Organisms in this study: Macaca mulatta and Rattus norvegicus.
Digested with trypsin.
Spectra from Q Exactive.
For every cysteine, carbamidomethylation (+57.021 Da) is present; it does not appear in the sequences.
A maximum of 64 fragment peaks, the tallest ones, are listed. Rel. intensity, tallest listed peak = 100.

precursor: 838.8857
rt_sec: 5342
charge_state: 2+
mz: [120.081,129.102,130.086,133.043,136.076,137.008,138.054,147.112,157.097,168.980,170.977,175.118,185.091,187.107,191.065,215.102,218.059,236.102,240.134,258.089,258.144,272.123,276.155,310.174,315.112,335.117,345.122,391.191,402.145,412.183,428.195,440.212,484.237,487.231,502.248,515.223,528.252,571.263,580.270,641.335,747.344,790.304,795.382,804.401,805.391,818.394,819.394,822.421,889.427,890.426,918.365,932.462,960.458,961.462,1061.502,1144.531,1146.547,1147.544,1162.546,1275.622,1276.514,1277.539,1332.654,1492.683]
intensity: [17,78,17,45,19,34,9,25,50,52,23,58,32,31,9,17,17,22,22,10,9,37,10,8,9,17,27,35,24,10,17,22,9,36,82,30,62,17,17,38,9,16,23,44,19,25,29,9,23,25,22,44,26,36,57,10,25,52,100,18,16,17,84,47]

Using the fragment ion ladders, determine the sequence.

The precursor ion (m/z 838.8857, charge 2+) has a neutral mass of 1675.757 Da.

The y series is read from the C-terminus and starts from water plus a proton (19.018):
y1 175.118: +156.100 = R
y3 391.191: +216.073 = a gap that fits D + T, or E + S (order open)
y4 528.252: +137.061 = H
y5 641.335: +113.083 = L/I
y6 804.401: +163.066 = Y
y7 932.462: +128.061 = Q
y8 1061.502: +129.040 = E
y9 1162.546: +101.044 = T
y10 1275.622: +113.076 = L/I
y11 1332.654: +57.032 = G
y12 1492.683: +160.029 = C(+57.02)
Step from the final y ion to the whole peptide (MH+): 184.08 = a gap that fits P + S (order open)

In the b series, reading runs from the N-terminus and begins at a proton (1.007):
b2 185.091: +184.084 = a gap that fits P + S (order open)
b3 345.122: +160.031 = C(+57.02)
b4 402.145: +57.023 = G
b5 515.223: +113.078 = L/I

The steps fix <184.084>CGLTEQYLH<216.073>R, where a mass stands for residues that they leave open. Each L may be isoleucine.

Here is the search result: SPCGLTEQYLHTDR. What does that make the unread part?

184.084 = SP (calculated 184.085)
216.073 = TD (calculated 216.075)
The whole peptide comes to 1675.762 Da, against 1675.757 measured.

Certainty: 99%
Fragment annotation: 133.043 is imm(C(cam)), 136.076 is imm(Y), 157.097 is a2, 175.118 is y1, 185.091 is b2, 218.059 is internal-CG, 258.089 is internal-PC, 315.112 is internal-PCG, 345.122 is b3, 391.191 is y3, 402.145 is b4, 428.195 is internal-PCGL, 487.231 is a5, 515.223 is b5, 528.252 is y4, 641.335 is y5, 795.382 is y13^2+, 804.401 is y6, 932.462 is y7, 1061.502 is y8, 1144.531 is y9-H2O, 1162.546 is y9, 1275.622 is y10, 1332.654 is y11, 1492.683 is y12
Further peaks fit a co-eluting peptide: DVGASVWAAGTSAPEEK/2 at m/z 837.91, with 147.112 is y1, 215.102 is b2, 272.123 is b3, 276.155 is y2, 502.248 is y4, 889.427 is y9, 960.458 is y10, 1146.547 is y11